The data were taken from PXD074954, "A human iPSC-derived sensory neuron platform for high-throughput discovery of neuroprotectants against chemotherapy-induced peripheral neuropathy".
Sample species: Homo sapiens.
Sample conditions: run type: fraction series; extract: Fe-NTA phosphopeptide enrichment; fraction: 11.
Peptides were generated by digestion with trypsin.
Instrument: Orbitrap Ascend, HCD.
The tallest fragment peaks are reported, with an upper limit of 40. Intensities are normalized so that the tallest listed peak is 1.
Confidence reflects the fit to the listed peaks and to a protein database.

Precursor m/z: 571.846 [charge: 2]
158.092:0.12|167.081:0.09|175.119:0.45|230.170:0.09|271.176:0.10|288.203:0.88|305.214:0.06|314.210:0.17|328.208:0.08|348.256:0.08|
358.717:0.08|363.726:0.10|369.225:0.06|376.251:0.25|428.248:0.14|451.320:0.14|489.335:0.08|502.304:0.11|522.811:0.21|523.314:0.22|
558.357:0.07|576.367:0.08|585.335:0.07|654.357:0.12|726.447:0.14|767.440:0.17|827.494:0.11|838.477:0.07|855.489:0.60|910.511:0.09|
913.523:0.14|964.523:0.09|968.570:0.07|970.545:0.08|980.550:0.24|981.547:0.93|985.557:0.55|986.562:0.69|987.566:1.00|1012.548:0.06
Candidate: [+304.2071]-ALS[-18.0106]PAELR 90%
PTMs: a TMTpro tag on the N-terminus and dehydration on S3 | Formula: C45[13C]7H88N12[15N]2O14 | Calculated monoisotopic mass: 1141.6780 Da | Intensity explained: 38% | Bond coverage: 6 of 7 | Taxon: Homo sapiens | Precursor neutral mass: 1141.677 Da | Stretches of unproven order: P4-A5
Peak identities: 158.092 [y1-NH3] | 175.119 [y1] | 271.176 [y2-NH3] | 288.203 [y2] | 305.214 [whole tag] | 348.256 [a1] | 376.251 [b1] | 489.335 [b2] | 558.357 [b3] | 585.335 [y5] | 654.357 [y6] | 726.447 [b5] | 767.440 [y7] | 827.494 [a6] | 855.489 [b6] | 968.570 [b7]